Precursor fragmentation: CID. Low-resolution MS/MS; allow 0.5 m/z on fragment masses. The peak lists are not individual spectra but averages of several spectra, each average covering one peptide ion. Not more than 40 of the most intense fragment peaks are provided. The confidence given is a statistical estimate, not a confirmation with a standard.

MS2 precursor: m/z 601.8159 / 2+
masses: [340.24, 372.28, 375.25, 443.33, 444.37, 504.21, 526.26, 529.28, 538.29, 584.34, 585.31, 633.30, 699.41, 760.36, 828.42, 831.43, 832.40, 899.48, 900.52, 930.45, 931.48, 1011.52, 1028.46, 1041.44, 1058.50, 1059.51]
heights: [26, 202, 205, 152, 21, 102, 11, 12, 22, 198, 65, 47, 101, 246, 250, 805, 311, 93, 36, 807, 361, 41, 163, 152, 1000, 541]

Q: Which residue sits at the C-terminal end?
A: R, arginine.

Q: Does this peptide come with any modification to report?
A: Yes, it bears an iTRAQ 4-plex tag on the N-terminus.

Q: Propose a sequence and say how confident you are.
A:
1. [iTRAQ4plex]-QVAQQEAER	0.99

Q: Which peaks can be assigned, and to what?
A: 930.45 [y8+]; 831.43 [y7+]; 931.48 [y8+ isotope]; 832.40 [y7+ isotope]; 828.42 [b6+]; 760.36 [y6+]; 375.25 [y3+]; 372.28 [b2+]; 1028.46 [b8+]; 443.33 [b3+]; 504.21 [y4+]; 699.41 [b5+]; 899.48 [b7+]; 1011.52 [b8-NH3+]; 900.52 [b7+ isotope]; 444.37 [b3+ isotope]

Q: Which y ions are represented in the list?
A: y3, y4, y6, y7 and y8.